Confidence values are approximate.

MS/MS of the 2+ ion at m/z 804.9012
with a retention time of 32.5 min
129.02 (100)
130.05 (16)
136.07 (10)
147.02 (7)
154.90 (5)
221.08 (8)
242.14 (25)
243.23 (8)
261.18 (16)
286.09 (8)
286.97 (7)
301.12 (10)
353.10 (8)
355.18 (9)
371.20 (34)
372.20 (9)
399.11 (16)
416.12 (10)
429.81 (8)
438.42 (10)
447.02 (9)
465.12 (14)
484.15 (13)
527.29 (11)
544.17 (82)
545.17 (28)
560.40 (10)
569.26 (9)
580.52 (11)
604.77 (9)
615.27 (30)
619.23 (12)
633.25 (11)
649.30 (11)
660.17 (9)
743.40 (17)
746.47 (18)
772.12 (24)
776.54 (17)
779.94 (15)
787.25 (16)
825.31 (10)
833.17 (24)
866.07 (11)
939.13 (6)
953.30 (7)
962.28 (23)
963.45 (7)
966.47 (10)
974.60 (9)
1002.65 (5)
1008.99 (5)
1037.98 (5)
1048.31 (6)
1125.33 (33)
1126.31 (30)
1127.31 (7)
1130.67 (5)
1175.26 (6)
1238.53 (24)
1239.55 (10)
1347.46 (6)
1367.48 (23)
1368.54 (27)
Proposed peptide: LKEIYESMAPGENK
ID confidence: almost certain
Molecular formula: C70H113N17O24S
Precursor mass error: +0.8 ppm
Order not fixed by the main ion series: L1-K2, G11-E12
Assigned peaks: y1-H2O = 129.02, Y immonium = 136.07, y1 = 147.02, b2 = 242.14, y2 = 261.18, b3-H2O = 353.10, b3 = 371.20, b3 iso1 = 372.20, y4 = 447.02, b4 = 484.15, y5-NH3 = 527.29, y5 = 544.17, y5 iso1 = 545.17, y6 = 615.27, a5 = 619.23, y7 = 746.47, b6 = 776.54, y8 = 833.17, y9 = 962.28, y9 iso1 = 963.45, a8 = 966.47, b9-NH3 = 1048.31, y10 = 1125.33, y11 = 1238.53, y11 iso1 = 1239.55, y12 = 1367.48

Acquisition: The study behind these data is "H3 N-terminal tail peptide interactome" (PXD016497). organism=Xenopus laevis. Conditions of this sample: material: egg extract; extract: biotinylated H3.3 N-terminal tail peptide pull-down, streptavidin beads. enzyme=trypsin. For these measurements the instrument was Orbitrap Fusion and fragmentation was done by HCD. Fragments were measured at unit resolution, so match them within 0.5 m/z.